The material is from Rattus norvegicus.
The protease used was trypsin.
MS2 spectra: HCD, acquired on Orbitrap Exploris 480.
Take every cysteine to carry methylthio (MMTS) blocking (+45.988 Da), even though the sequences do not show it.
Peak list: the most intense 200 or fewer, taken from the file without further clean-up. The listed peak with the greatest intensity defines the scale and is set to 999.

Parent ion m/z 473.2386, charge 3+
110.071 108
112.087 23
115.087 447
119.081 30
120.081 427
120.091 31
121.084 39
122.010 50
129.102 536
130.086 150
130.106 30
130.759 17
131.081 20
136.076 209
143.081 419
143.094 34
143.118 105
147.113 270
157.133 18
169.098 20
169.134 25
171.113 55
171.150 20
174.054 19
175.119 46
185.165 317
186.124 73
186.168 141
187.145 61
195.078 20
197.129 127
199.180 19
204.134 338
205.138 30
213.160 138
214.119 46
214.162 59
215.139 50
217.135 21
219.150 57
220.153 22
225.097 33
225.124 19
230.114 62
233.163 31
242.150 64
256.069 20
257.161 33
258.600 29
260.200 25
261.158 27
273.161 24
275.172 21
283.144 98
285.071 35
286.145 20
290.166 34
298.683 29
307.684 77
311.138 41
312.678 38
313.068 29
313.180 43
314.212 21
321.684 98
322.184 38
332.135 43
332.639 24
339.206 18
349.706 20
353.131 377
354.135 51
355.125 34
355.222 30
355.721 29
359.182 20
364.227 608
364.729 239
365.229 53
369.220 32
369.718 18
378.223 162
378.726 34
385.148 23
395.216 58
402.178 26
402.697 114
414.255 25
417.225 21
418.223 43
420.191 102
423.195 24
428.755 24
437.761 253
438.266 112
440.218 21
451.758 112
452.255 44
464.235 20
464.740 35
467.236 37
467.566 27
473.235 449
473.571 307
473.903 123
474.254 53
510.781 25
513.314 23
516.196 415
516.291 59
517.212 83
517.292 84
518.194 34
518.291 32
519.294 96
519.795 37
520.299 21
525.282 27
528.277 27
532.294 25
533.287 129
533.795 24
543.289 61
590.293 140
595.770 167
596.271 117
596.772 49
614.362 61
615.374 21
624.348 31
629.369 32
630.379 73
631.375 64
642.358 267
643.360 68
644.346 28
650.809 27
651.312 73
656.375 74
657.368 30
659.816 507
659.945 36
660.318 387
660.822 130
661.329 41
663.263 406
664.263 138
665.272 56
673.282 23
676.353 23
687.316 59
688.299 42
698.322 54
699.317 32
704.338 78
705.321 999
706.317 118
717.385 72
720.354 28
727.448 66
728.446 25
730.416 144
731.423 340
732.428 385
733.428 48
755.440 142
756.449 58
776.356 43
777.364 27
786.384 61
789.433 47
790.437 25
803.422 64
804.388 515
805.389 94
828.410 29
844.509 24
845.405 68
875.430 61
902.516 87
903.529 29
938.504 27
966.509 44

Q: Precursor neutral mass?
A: 1416.694 Da, i.e. (m/z − 1.00728) × 3.

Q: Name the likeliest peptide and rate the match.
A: VKREEIFYCGK
Chance of being right: 99%

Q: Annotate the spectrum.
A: y1-H2O (129.102) | y10(2+) (659.816) | prec(3+) (473.235) | F immonium (120.081) | y4 (516.196) | y5 (663.263) | y10(2+) iso1 (660.318) | y3 (353.131) | y2 (204.134) | prec(3+) iso1 (473.571) | y1 (147.113) | b5 (642.358) | Y immonium (136.076) | y9(2+) (595.770) | b6(2+) (378.223) | y1-NH3 (130.086) | b6 (755.440) | y5 iso1 (664.263) | y10(2+) iso2 (660.822) | b8(2+) (533.287) | prec(3+) iso2 (473.903) | y9(2+) iso1 (596.271) | b7(2+) (451.758) | b5(2+) (321.684) | b7 (902.516) | y2-H2O (186.124) | b5 iso1 (643.360) | a6 (727.448) | a5 (614.362) | internal KREE (543.289) | b6 iso1 (756.449) | y5 iso2 (665.272) | y3 iso1 (354.135) | y9(2+) iso2 (596.772) | y5(2+) (332.135) | y10(2+) iso3 (661.329) | F immonium iso1 (121.084) | b5-H2O(2+) (312.678) | b5(2+) iso1 (322.184) | prec-H2O(3+) (467.236) | b6(2+) iso1 (378.726) | b4(2+) (257.161) | b6-H2O(2+) (369.220) | b5-H2O (624.348) | y2 iso1 (205.138) | y1-H2O iso1 (130.106) | y4(2+) (258.600) | y10-H2O(2+) (650.809) | internal REEI (528.277) | prec-H2O(3+) iso1 (467.566) | a6 iso1 (728.446) | y5(2+) iso1 (332.639) | R-NH3 immonium (112.087) | b4 (513.314) | y10(3+) (440.218) | b6-H2O(2+) iso1 (369.718)